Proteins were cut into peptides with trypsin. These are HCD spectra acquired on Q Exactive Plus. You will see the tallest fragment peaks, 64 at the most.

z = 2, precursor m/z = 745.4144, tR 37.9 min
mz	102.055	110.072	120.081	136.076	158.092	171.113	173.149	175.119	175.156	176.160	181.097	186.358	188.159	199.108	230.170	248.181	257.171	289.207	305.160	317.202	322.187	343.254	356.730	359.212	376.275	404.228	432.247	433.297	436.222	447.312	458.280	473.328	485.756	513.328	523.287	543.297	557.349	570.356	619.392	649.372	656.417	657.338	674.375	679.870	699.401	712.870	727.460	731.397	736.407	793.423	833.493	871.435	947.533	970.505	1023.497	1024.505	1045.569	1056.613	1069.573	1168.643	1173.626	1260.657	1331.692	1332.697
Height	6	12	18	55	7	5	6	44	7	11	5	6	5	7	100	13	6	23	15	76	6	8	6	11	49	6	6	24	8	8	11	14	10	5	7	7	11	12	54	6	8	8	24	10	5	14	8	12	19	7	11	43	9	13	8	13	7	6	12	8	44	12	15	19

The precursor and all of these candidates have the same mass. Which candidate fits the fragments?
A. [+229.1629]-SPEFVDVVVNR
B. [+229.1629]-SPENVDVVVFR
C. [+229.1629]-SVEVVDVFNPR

B, sequence [+229.1629]-SPENVDVVVFR.

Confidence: firm, 99%
Interpreted peaks:
102.055	Imm-E
120.081	Imm-F
158.092	y1-NH3
175.119	y1
230.170	cleaved tag
289.207	a1
305.160	y2-NH3
317.202	b1
322.187	y2
404.228	y3-NH3
543.297	b3
619.392	y5
657.338	b4
736.407	parent-H2O(2+)
833.493	y7
871.435	b6
947.533	y8
970.505	b7
1069.573	b8
1168.643	b9
1173.626	y10
Apparently also in the isolation window: [+229.1629]-EVVVAITDGK[+229.1629]/2 at m/z 744.96, with y1 376.275, y2 433.297, b2 458.280, b3 557.349, y4 649.372, b4 656.417, b5 727.460, b8 1056.613